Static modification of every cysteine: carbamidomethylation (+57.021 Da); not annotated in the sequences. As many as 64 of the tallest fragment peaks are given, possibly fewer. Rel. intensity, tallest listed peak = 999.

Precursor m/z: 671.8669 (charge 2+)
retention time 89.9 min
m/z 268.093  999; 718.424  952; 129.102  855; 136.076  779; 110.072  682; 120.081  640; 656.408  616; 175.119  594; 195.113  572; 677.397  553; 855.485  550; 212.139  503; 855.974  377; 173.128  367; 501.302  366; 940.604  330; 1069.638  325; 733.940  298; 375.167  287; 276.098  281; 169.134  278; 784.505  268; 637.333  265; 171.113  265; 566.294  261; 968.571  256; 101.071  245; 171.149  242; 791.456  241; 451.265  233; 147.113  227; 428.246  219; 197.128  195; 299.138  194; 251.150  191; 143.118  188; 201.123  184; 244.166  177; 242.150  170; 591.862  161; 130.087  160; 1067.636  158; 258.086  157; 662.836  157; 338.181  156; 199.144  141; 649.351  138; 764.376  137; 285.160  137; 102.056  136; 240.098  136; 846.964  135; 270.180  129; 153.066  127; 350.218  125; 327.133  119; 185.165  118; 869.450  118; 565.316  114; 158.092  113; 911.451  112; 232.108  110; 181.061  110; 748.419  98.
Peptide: GW(diox)VIHPLGLYR
How sure: 0.90
Elemental formula: C64H95N17O15 | Share of listed intensity explained: 30% | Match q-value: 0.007 | Protein match: Band 3 anion transport protein (Slc4a1, P04919) | Position in protein: 665-675 | Taxon: Mus musculus | Stretches of unproven order: G1-W2, P6-G8
Marked peaks: y6 (718.424), imm Y (136.076), imm H (110.072), y1 (175.119), y7 (855.485), b3 (375.167), b2 (276.098), y8 (968.571), y3 (451.265), y7^2 (428.246), y9 (1067.636), b2-H2O (258.086), y2 (338.181), internal-VIH (350.218), y1-NH3 (158.092)

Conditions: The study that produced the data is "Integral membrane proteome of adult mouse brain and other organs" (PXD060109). Material from Mus musculus was analysed. Label-free quantitative proteomics of integral membrane fractions from brain and other organs of adult wild-type mice, used to compare the abundance of calcium transport systems (PMCA, NCX, SERCA) across tissues. There is one run per tissue. Sample conditions: genotype: wild type; material: lung; extract: integral membrane fraction (carbonate-extracted); time: adult. Protein digestion was performed with trypsin.